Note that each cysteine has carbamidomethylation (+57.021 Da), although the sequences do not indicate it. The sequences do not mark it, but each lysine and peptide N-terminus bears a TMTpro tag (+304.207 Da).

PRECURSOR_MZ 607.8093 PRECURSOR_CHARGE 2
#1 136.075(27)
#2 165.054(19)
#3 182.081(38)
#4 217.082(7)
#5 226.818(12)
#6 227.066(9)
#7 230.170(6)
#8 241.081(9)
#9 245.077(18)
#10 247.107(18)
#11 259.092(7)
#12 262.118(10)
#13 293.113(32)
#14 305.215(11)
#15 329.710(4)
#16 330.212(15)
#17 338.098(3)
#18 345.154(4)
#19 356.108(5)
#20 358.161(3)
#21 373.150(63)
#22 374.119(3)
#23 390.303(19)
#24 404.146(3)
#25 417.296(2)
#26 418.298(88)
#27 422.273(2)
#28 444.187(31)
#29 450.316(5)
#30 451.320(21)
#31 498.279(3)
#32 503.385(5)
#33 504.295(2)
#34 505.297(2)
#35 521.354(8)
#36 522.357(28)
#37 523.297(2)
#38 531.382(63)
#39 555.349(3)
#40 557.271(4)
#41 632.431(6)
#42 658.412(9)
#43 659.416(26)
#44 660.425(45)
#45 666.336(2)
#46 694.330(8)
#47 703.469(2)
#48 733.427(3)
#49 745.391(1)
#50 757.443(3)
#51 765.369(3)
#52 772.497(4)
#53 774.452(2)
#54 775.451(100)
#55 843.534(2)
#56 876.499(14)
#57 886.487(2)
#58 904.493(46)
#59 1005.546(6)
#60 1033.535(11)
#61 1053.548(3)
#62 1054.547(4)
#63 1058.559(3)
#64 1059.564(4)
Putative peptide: LIEDEEY
Est. probability: 0.98
Modified residues: only the fixed ones | Chemical formula: C48[13C]7H84N8[15N]2O20 | Calculated mass: 1213.6039 Da | Error: +0.1 ppm | Intensity explained: 63% | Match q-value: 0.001 | Neutral mass: 1213.604 Da
Explained peaks: 136.08 [imm. Y], 182.08 [y(1)], 217.08 [internal ED-CO], 227.07 [internal ED-H2O], 241.08 [internal EE-H2O], 245.08 [internal ED], 259.09 [internal EE], 293.11 [y(2)-H2O], 305.22 [tag ion], 356.11 [internal EDE-H2O], 358.16 [internal IED], 374.12 [internal EDE], 390.30 [a(1)], 418.30 [b(1)], 503.39 [a(2)], 531.38 [b(2)], 632.43 [a(3)], 660.43 [b(3)], 757.44 [b(4)-H2O], 775.45 [b(4)], 876.50 [a(5)], 886.49 [b(5)-H2O], 904.49 [b(5)], 1005.55 [a(6)], 1033.54 [b(6)]

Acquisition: Proteins were subjected to digestion with trypsin. Spectra were acquired on Orbitrap Fusion Lumos.